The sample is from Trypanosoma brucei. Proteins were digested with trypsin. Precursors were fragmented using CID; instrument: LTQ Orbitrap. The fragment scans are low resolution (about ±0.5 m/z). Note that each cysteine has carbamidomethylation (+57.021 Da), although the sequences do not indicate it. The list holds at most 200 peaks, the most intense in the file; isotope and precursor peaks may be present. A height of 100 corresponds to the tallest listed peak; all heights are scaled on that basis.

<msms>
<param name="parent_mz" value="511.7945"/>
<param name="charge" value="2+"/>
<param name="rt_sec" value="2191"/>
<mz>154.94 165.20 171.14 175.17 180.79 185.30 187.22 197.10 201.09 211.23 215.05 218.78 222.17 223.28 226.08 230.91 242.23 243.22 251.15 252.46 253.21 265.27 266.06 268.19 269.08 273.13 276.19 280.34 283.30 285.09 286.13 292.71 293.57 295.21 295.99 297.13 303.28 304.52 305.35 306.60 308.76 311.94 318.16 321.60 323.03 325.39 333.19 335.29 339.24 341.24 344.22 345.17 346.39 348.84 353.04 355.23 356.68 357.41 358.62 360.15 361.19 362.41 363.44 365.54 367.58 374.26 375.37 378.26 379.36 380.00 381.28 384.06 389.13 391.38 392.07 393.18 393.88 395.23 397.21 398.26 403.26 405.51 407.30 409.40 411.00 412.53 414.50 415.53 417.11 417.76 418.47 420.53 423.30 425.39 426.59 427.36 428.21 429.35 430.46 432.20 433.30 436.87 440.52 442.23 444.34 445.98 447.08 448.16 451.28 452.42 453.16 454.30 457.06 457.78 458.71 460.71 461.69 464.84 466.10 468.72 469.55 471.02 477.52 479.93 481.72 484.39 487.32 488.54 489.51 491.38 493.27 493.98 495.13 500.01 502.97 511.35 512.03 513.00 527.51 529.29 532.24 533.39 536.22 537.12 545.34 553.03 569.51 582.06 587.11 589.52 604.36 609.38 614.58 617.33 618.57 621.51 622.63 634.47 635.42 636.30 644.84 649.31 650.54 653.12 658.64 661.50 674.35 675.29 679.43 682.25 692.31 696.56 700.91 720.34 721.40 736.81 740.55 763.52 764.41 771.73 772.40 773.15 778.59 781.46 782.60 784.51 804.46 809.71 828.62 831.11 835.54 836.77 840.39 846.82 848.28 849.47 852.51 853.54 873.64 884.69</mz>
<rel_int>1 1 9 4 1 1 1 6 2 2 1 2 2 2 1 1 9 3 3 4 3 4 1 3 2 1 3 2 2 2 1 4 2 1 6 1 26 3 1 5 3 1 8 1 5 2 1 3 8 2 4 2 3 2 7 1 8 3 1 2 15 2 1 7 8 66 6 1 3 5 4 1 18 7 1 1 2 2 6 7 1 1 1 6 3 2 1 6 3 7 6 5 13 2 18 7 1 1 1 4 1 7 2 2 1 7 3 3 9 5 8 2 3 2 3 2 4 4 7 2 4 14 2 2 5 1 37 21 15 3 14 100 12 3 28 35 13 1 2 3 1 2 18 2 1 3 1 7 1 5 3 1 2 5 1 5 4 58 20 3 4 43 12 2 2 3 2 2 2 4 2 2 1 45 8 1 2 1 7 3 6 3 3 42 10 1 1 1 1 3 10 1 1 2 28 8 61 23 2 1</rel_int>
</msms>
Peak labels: 171.14 is b2, 175.17 is y1, 242.23 is b3, 303.28 is y2, 361.19 is a4, 374.26 is y3, 375.37 is y3 isotope, 389.13 is b4, 487.32 is y4, 502.97 is prec-H2O(2+), 536.22 is b5, 537.12 is b5 isotope, 634.47 is y5, 635.42 is y5 isotope, 649.31 is b6, 720.34 is b7, 721.40 is b7 isotope, 781.46 is y6, 782.60 is y6 isotope, 835.54 is y7-NH3, 848.28 is b8, 849.47 is b8 isotope, 852.51 is y7, 853.54 is y7 isotope
Peptide: GIAFFLAQR
Confidence in the match: confident, 99%
Mods: none; Elemental formula: C49H75N13O11; Monoisotopic mass: 1021.5709 Da; Error: +3.5 ppm; Bonds covered: 7 of 8; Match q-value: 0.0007; Species: Trypanosoma brucei